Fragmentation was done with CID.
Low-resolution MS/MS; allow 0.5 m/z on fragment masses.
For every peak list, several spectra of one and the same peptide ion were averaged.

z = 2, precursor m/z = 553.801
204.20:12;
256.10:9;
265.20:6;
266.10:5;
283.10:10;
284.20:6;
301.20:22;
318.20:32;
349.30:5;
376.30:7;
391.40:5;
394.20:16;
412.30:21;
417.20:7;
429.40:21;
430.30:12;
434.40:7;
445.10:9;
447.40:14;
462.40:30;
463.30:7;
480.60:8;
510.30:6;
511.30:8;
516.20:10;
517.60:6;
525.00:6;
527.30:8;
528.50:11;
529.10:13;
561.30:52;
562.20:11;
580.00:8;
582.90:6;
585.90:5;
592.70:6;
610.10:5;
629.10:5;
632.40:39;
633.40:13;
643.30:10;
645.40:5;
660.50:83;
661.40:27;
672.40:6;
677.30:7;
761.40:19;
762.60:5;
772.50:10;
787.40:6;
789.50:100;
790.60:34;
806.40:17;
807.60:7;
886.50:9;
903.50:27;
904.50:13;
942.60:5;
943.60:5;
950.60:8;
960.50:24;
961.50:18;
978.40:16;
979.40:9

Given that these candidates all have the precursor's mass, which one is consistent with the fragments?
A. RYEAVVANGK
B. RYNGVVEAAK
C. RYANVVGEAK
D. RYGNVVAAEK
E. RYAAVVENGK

Final answer: E, RYAAVVENGK. b and y ions with a match: 9 for A, 8 for B, 8 for C, 6 for D and 15 for E.

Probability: 0.99
Peak labels: y2 (204.20) | y3-NH3 (301.20) | y3 (318.20) | b3 (391.40) | y8++ (394.20) | a4 (434.40) | y4 (447.40) | b4 (462.40) | b4 13C (463.30) | b5 (561.30) | b5 13C (562.20) | a6 (632.40) | y6 (645.40) | b6 (660.50) | b6 13C (661.40) | b7-NH3 (772.50) | y8 (787.40) | b7 (789.50) | b7 13C (790.60) | b8-NH3 (886.50) | b8 (903.50) | b8 13C (904.50) | b9-H2O (942.60) | b9-NH3 (943.60) | y9 (950.60) | b9 (960.50) | b9 13C (961.50)